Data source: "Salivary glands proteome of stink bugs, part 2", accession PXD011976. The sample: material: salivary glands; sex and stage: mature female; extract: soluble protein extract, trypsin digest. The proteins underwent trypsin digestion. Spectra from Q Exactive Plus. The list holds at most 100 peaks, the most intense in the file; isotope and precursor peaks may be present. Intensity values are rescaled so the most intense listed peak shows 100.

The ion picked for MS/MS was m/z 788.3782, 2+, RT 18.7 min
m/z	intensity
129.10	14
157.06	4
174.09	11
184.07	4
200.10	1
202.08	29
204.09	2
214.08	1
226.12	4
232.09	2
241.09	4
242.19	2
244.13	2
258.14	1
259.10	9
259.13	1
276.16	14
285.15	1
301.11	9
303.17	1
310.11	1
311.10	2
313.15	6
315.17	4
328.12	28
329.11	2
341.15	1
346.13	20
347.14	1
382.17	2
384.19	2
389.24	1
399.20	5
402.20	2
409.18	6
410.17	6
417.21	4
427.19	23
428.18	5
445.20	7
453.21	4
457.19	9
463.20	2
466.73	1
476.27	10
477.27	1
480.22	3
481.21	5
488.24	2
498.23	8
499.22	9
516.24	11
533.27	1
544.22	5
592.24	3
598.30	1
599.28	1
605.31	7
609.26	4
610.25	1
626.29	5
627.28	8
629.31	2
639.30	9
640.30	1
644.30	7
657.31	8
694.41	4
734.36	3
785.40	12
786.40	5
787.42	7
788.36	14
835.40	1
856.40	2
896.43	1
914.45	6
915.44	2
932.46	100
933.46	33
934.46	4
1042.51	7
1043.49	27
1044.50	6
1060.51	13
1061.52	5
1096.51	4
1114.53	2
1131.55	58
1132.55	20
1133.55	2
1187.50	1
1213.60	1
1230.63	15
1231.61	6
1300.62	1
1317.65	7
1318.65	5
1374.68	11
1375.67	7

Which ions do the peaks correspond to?
276.16,y2
389.24,y3
476.27,y4
605.31,y5
734.36,y6
835.40,y7
932.46,y8
466.73,y8^2
1060.51,y9
1131.55,y10
1230.63,y11
1317.65,y12
1374.68,y13
202.08,b2
259.10,b3
346.13,b4
445.20,b5
516.24,b6
644.30,b7
258.14,y2-H2O
259.13,y2-NH3
914.45,y8-H2O
1042.51,y9-H2O
1043.49,y9-NH3
1114.53,y10-NH3
1213.60,y11-NH3
184.07,b2-H2O
241.09,b3-H2O
328.12,b4-H2O
329.11,b4-NH3
427.19,b5-H2O
428.18,b5-NH3
498.23,b6-H2O
499.22,b6-NH3
626.29,b7-H2O
627.28,b7-NH3
174.09,a2
417.21,a5
488.24,a6
200.10,int AQ
214.08,int SGS-H2O
226.12,int QP
232.09,int SGS
242.19,int LK
244.13,int GSV
315.17,int GSVA
457.19,int PTEE
544.22,int PTEES
657.31,int PTEESL
347.14,b4 isotope
477.27,y4 isotope
933.46,y8 isotope
934.46,y8 2nd isotope
1044.50,y9-NH3 isotope
1061.52,y9 isotope
1132.55,y10 isotope
1133.55,y10 2nd isotope
1318.65,y12 isotope
1375.67,y13 isotope

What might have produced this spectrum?
  NSGSVAQPTEESLKE (prob. 99%)

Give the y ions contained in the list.
y2, y3, y4, y5, y6, y7, y8, y9, y10, y11, y12 and y13.

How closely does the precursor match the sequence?
m/z (calc) = 788.3785; error = -0.3 ppm.

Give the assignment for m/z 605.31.
That's y5 at m/z 605.31, in other words the last 5 residues (ESLKE), charge 1+.

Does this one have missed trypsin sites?
1 missed: after K14.